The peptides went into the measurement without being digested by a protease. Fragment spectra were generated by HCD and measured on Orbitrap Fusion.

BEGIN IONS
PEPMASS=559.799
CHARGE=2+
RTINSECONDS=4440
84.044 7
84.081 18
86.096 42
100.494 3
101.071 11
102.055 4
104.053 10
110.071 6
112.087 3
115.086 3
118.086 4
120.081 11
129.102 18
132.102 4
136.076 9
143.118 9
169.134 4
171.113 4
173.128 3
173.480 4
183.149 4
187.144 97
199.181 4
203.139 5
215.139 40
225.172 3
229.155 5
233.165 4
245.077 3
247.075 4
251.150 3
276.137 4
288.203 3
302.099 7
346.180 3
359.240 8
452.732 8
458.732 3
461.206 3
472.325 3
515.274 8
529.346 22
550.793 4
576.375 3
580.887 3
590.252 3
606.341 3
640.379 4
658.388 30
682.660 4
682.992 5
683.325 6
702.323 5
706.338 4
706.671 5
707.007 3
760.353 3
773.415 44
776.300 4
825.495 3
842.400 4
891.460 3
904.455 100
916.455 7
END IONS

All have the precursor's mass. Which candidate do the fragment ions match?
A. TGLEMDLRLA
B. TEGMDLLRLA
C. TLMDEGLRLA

Option C: TLMDEGLRLA.

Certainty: 99%
Labelled peaks:
84.044: imm(E-H2O)
86.096: imm(L/I)
102.055: imm(E)
104.053: imm(M)
112.087: imm(R-NH3)
143.118: int. GL-CO
171.113: int. GL
187.144: a2+
203.139: y2+
215.139: b2+
245.077: int. DE
247.075: int. MD
302.099: int. DEG
346.180: b3+
359.240: y3+
452.732: y8++
458.732: b8++
461.206: b4+
472.325: y4+
515.274: b9++
529.346: y5+
550.793: p-H2O++
590.252: b5+
640.379: y6-H2O+
658.388: y6+
760.353: b7+
773.415: y7+
904.455: y8+
916.455: b8+